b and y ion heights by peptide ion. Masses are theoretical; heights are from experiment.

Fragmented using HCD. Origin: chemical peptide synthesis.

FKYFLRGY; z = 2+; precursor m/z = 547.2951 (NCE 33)
```text
m=182.08 i=3 "y1"
m=276.17 i=11 "b2"
m=395.20 i=3 "y3"
m=439.23 i=7 "b3"
m=473.76 i=12 "y7^2"
m=508.29 i=7 "y4"
m=655.36 i=30 "y5"
m=818.42 i=100 "y6"
m=946.51 i=4 "y7"
```

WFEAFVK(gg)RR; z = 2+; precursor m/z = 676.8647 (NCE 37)
```text
m=175.12 i=100 "y1"
m=334.15 i=41 "b2"
m=445.77 i=81 "y6^2"
m=463.20 i=22 "b3"
m=510.29 i=13 "y7^2"
m=583.83 i=38 "y8^2"
m=819.49 i=9 "y5"
m=890.53 i=19 "y6"
m=1019.57 i=21 "y7"
m=1166.64 i=10 "y8"
m=1178.61 i=10 "b8"
```

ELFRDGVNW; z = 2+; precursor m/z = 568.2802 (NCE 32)
```text
m=205.10 i=95 "y1"
m=243.13 i=11 "b2"
m=319.14 i=27 "y2"
m=661.33 i=11 "b5"
m=718.35 i=20 "b6"
m=746.36 i=12 "y6"
m=817.42 i=61 "b7"
m=893.43 i=64 "y7"
m=931.46 i=100 "b8"
```

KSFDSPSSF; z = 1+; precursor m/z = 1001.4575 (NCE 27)
```text
m=166.09 i=2 "y1"
m=216.13 i=4 "b2"
m=253.12 i=5 "y2"
m=340.15 i=4 "y3"
m=363.20 i=12 "b3"
m=437.20 i=71 "y4"
m=478.23 i=67 "b4"
m=524.24 i=41 "y5"
m=565.26 i=100 "b5"
m=639.26 i=5 "y6"
m=662.31 i=11 "b6"
m=749.35 i=25 "b7"
m=786.33 i=12 "y7"
m=836.38 i=41 "b8"
m=873.36 i=17 "y8"
```

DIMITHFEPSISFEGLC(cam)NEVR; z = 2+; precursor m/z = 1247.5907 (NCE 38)
```text
m=175.12 i=36 "y1"
m=229.12 i=100 "b2"
m=274.19 i=34 "y2"
m=360.16 i=79 "b3"
m=403.23 i=7 "y3"
m=473.24 i=21 "b4"
m=517.27 i=9 "y4"
m=574.29 i=23 "b5"
m=677.30 i=12 "y5"
m=711.35 i=24 "b6"
m=790.39 i=6 "y6"
m=847.41 i=54 "y7"
m=858.42 i=20 "b7"
m=976.45 i=11 "y8"
m=987.46 i=13 "b8"
m=1123.52 i=10 "y9"
m=1210.55 i=22 "y10"
m=1323.64 i=6 "y11"
m=1410.67 i=5 "y12"
m=1507.72 i=40 "y13"
```

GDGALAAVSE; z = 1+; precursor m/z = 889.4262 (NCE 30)
```text
m=148.06 i=7 "y1"
m=230.08 i=7 "b3"
m=235.09 i=45 "y2"
m=301.11 i=45 "b4"
m=334.16 i=11 "y3"
m=414.20 i=50 "b5"
m=476.24 i=7 "y5"
m=485.24 i=56 "b6"
m=556.27 i=100 "b7"
m=655.34 i=38 "b8"
m=742.37 i=9 "b9"
```

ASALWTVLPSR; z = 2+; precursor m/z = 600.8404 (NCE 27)
```text
m=159.08 i=4 "b2"
m=175.12 i=2 "y1"
m=230.11 i=30 "b3"
m=262.15 i=1 "y2"
m=343.20 i=23 "b4"
m=359.20 i=40 "y3"
m=429.75 i=6 "y7^2"
m=472.29 i=35 "y4"
m=529.28 i=13 "b5"
m=571.36 i=34 "y5"
m=630.32 i=5 "b6"
m=672.40 i=100 "y6"
m=729.39 i=3 "b7"
m=842.48 i=2 "b8"
m=858.48 i=97 "y7"
m=971.57 i=11 "y8"
m=1042.60 i=5 "y9"
```

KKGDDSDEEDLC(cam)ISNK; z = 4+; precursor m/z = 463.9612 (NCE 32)
```text
m=129.10 i=100 "b2^2"
m=131.08 i=22 "y2^2"
m=147.11 i=30 "y1"
m=231.14 i=3 "y4^2"
m=257.20 i=4 "b2"
m=261.16 i=22 "y2"
m=272.64 i=2 "b5^2"
m=311.15 i=10 "y5^2"
m=348.19 i=67 "y3"
m=367.70 i=2 "y6^2"
m=373.67 i=15 "b7^2"
m=429.25 i=13 "b4"
m=438.19 i=19 "b8^2"
m=461.27 i=58 "y4"
m=502.71 i=18 "b9^2"
m=544.27 i=9 "b5"
m=560.23 i=80 "b10^2"
m=616.77 i=11 "b11^2"
m=621.30 i=55 "y5"
m=631.30 i=6 "b6"
m=696.78 i=2 "b12^2"
m=734.39 i=7 "y6"
m=746.33 i=22 "b7"
m=849.41 i=3 "y7"
m=875.37 i=12 "b8"
m=1004.42 i=5 "b9"
m=1119.44 i=12 "b10"
m=1232.53 i=2 "b11"
```

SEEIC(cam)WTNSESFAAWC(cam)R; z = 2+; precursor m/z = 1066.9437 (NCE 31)
```text
m=175.12 i=8 "y1"
m=217.08 i=56 "b2"
m=335.15 i=34 "y2"
m=346.12 i=100 "b3"
m=459.21 i=20 "b4"
m=521.23 i=40 "y3"
m=592.27 i=43 "y4"
m=663.30 i=32 "y5"
m=810.37 i=16 "y6"
m=897.40 i=39 "y7"
m=1026.45 i=20 "y8"
m=1113.48 i=56 "y9"
m=1227.52 i=50 "y10"
m=1328.57 i=74 "y11"
m=1514.65 i=31 "y12"
m=1674.68 i=14 "y13"
```

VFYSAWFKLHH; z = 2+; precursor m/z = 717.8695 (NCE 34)
```text
m=156.08 i=100 "y1"
m=247.14 i=64 "b2"
m=293.14 i=24 "y2"
m=406.22 i=14 "y3"
m=410.21 i=8 "b3"
m=434.23 i=5 "y6^2"
m=469.75 i=4 "y7^2"
m=497.24 i=3 "b4"
m=513.27 i=11 "y8^2"
m=534.31 i=17 "y4"
m=568.28 i=3 "b5"
m=594.80 i=12 "y9^2"
m=668.34 i=9 "y10^2"
m=681.38 i=26 "y5"
m=754.36 i=2 "b6"
m=867.46 i=22 "y6"
m=901.42 i=2 "b7"
m=938.50 i=13 "y7"
m=1025.53 i=26 "y8"
m=1142.60 i=5 "b9"
m=1188.59 i=20 "y9"
m=1279.66 i=3 "b10"
```